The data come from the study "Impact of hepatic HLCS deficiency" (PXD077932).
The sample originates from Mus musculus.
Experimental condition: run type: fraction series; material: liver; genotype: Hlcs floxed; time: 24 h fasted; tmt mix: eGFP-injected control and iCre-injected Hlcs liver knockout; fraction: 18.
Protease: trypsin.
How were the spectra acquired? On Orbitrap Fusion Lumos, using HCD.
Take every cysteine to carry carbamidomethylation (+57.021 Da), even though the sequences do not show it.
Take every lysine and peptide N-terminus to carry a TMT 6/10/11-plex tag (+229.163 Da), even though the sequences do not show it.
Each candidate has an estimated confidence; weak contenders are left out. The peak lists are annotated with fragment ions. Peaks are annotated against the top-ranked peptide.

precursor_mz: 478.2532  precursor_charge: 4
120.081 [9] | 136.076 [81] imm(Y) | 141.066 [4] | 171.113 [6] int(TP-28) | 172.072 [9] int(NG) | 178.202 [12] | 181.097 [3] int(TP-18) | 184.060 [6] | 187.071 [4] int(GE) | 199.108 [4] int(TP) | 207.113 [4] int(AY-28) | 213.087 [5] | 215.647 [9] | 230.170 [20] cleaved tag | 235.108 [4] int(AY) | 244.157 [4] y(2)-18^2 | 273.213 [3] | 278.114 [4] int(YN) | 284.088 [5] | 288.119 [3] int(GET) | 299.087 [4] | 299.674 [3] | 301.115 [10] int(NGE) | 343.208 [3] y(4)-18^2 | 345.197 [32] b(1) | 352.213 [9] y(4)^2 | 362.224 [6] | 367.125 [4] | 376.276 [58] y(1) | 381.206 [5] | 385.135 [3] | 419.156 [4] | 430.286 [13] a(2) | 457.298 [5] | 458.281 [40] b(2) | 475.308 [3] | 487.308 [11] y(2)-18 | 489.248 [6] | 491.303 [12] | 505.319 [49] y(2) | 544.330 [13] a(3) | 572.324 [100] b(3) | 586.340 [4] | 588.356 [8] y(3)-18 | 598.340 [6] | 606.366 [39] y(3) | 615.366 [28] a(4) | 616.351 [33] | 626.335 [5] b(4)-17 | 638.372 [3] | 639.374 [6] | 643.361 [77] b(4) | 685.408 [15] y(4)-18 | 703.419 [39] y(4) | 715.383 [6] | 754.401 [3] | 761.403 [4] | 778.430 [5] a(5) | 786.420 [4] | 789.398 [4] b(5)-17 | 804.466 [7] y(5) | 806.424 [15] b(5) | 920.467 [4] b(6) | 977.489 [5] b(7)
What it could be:
#1 DINAYNGETPTEK (prob. 0.99)
Mods: only the fixed ones
Monoisotopic mass: 1908.9835 Da
Precursor mass error: +0.1 ppm
Cleavages seen: 12 of 12
Protein's organism: Mus musculus
Precursor neutral mass: 1908.984 Da
Residues whose order the peaks leave open: none